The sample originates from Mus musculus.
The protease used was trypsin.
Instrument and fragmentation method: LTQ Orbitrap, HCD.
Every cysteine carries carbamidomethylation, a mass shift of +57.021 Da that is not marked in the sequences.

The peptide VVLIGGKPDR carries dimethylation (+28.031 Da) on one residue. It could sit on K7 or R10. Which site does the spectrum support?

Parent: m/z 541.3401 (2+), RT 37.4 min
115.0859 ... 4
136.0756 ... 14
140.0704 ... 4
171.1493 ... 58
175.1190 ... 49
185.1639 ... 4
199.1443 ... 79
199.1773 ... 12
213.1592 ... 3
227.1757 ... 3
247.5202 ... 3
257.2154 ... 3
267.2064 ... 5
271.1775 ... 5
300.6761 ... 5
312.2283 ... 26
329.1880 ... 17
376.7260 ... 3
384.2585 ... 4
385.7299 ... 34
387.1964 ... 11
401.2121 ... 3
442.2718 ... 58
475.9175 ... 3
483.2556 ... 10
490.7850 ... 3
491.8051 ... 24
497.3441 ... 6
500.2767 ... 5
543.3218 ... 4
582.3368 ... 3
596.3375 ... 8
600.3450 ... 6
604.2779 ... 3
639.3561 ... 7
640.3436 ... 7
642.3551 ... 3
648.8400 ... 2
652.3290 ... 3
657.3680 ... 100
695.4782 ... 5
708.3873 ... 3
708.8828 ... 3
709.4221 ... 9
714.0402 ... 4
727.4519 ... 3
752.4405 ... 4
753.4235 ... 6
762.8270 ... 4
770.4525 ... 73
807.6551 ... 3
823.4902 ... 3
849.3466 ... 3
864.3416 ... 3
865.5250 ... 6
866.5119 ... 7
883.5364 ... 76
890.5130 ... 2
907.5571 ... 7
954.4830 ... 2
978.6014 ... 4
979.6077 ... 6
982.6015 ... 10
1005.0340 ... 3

y1+ at 175.1190, y3+ at 387.1964 and b9+ at 907.5571 can be explained by K7 but not by R10. Modified at K7: VVLIGGK[+28.0313]PDR.

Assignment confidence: good
Fragment ions: 171.15 is a2+ | 175.12 is y1+ | 185.16 is int. VL-CO | 199.14 is b2+ | 213.16 is int. VL | 227.18 is int. LI | 271.18 is int. GGK[+28.0313] | 300.68 is y5++ | 312.23 is b3+ | 329.19 is y6++ | 376.73 is y7-H2O++ | 384.26 is int. IGGK[+28.0313] | 385.73 is y7++ | 387.20 is y3+ | 442.27 is y8++ | 491.81 is y9++ | 543.32 is y4+ | 582.34 is y5-H2O+ | 600.35 is y5+ | 639.36 is y6-H2O+ | 640.34 is y6-NH3+ | 657.37 is y6+ | 695.48 is b7+ | 752.44 is y7-H2O+ | 753.42 is y7-NH3+ | 770.45 is y7+ | 865.53 is y8-H2O+ | 866.51 is y8-NH3+ | 883.54 is y8+ | 907.56 is b9+ | 982.60 is y9+